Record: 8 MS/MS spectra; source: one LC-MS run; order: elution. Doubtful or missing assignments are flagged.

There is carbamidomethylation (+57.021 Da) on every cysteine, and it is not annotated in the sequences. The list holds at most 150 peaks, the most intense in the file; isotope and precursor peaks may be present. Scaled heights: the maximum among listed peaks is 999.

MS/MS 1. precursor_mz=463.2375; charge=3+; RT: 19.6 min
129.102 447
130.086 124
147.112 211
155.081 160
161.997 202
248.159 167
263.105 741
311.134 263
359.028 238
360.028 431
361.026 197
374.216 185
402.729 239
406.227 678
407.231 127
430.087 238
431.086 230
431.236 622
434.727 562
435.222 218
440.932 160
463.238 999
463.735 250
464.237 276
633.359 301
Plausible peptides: not identified

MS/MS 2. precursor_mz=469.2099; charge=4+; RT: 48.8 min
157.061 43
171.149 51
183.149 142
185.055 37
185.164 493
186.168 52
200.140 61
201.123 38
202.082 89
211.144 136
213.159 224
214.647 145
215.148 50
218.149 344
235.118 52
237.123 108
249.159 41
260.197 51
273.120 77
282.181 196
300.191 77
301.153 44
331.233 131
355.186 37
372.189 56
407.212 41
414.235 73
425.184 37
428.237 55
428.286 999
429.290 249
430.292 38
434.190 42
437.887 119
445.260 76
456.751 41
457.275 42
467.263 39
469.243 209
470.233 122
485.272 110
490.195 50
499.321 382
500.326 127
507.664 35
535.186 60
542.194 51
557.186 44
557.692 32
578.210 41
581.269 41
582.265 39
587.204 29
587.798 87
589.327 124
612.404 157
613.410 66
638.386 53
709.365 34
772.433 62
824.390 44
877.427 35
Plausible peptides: not identified

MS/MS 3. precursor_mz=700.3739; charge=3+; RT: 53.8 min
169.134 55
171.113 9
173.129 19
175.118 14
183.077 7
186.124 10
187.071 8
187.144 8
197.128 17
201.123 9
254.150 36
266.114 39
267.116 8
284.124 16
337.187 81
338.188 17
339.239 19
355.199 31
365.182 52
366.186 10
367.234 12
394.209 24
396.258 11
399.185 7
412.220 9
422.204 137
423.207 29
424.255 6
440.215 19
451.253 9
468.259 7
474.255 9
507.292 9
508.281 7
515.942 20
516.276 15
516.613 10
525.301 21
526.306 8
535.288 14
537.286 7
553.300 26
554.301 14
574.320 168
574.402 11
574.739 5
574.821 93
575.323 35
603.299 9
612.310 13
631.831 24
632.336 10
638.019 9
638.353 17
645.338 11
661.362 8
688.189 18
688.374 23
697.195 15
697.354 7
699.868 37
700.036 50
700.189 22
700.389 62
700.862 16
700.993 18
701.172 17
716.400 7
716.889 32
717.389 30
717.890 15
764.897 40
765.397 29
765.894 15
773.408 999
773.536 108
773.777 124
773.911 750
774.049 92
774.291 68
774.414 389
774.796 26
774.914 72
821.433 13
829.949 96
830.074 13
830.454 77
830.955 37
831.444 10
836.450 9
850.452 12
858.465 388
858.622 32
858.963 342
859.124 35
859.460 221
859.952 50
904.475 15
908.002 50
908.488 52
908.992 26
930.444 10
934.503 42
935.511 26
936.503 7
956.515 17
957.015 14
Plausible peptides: none found

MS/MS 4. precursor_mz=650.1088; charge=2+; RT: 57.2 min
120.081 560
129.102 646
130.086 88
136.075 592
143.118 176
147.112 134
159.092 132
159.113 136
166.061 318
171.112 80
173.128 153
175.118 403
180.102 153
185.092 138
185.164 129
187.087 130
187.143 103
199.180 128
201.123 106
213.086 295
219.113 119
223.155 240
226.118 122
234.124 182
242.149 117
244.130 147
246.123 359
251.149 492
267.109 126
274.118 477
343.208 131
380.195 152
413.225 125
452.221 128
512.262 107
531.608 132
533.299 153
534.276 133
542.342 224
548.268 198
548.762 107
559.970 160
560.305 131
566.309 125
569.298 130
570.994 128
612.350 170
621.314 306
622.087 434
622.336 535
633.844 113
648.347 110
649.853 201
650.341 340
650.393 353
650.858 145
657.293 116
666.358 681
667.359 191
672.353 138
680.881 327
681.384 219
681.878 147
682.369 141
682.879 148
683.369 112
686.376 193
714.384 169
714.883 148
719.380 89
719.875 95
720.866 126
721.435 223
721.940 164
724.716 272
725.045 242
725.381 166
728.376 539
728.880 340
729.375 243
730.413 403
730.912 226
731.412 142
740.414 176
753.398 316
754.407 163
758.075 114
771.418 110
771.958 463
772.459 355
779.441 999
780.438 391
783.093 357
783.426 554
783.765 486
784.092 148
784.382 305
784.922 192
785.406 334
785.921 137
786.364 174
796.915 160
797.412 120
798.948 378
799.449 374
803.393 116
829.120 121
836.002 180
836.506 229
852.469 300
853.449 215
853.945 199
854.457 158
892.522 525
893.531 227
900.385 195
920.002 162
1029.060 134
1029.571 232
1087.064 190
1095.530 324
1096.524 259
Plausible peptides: unassigned

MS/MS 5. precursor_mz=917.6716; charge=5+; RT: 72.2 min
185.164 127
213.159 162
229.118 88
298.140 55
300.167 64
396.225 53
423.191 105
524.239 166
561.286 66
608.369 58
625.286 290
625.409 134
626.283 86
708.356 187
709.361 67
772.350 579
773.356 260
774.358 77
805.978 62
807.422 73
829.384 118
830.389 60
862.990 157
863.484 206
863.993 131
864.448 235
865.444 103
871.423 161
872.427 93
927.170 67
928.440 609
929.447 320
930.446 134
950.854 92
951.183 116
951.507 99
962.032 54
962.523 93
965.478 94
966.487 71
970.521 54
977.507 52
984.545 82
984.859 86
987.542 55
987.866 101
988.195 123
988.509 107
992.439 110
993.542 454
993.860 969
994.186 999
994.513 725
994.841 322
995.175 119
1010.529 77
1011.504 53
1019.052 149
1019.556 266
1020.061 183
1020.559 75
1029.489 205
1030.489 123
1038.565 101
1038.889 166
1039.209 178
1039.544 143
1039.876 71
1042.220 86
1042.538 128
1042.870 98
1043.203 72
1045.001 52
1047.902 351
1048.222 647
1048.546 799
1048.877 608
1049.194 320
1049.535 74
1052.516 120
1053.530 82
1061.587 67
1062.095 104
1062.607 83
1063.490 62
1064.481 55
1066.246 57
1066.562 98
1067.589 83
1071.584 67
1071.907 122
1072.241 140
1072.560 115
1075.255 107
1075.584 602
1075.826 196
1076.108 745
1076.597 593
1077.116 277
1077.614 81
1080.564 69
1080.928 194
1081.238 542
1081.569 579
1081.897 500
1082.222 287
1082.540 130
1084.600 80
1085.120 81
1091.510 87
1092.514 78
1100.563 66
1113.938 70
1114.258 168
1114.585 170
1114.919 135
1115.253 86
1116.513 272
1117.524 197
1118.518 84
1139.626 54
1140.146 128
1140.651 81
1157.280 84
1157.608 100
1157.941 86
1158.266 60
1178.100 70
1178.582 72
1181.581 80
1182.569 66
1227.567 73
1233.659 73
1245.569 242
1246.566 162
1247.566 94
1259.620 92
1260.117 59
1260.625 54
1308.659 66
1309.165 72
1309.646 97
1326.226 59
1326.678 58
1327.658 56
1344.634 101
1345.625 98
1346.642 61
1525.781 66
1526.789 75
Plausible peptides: unidentified

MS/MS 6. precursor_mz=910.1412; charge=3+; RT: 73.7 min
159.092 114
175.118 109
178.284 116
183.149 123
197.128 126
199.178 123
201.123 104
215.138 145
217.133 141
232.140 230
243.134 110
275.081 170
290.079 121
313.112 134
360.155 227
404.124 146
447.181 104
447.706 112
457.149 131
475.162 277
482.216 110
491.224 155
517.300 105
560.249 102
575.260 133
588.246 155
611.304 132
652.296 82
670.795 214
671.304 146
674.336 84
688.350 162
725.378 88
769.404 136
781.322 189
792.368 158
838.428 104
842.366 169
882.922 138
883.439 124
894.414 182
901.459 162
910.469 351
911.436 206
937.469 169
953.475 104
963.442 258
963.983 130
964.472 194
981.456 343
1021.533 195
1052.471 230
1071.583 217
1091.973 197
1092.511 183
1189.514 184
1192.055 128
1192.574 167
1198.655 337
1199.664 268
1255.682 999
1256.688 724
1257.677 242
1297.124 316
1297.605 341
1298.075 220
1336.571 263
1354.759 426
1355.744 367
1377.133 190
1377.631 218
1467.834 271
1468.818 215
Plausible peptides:
  GGCEAIVDTGTSLLVGPVEEVKELQK: fairly confident, 90%
Molecular formula: C117H198N30O42S
Cleavages seen: 9 of 25
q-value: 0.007
Peaks accounted for:
275.081  b3
404.124  b4
457.149  b5-H2O
475.162  b5
517.300  y4
560.249  a6
588.246  b6
1198.655  y10
1199.664  y10 isotope
1255.682  y11
1256.688  y11 isotope
1354.759  y12
1467.834  y13

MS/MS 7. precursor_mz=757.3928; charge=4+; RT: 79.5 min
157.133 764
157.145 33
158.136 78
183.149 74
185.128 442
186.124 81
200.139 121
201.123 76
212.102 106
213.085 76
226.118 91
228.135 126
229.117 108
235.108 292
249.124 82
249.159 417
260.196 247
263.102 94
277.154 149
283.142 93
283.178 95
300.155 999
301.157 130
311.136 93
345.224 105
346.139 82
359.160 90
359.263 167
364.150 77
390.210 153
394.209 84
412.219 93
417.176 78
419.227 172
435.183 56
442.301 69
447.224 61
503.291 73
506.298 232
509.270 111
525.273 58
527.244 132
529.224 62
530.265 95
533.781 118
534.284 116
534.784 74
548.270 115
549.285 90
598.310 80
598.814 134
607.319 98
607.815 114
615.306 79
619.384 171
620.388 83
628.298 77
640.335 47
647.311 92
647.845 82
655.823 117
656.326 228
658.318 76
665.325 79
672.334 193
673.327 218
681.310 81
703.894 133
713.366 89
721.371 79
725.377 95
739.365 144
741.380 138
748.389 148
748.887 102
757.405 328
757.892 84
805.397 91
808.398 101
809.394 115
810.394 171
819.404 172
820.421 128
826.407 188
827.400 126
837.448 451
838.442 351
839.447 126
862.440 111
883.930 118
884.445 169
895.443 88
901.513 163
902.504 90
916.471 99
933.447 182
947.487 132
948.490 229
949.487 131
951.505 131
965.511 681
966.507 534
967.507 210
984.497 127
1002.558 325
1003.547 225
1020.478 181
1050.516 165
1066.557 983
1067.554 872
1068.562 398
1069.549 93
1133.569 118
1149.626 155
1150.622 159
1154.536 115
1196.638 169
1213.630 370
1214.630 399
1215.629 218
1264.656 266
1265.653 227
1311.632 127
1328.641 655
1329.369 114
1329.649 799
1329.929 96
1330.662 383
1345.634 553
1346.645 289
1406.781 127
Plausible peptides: unidentified

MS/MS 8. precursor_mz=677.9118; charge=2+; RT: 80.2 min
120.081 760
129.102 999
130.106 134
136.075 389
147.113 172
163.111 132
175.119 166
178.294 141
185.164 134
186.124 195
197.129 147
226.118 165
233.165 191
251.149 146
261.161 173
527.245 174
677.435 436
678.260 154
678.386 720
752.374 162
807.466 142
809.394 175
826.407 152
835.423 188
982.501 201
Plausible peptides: not identified

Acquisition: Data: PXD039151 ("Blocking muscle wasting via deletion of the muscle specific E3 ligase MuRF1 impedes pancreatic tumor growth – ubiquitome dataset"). Organism: Mus musculus. Conditions of this sample: material: tibialis anterior muscle (pooled); extract: diGly (K-ε-GG) ubiquitin remnant peptide enrichment. Digestion of the proteins employed trypsin. Fragmentation by HCD; spectra measured on Orbitrap Fusion Lumos.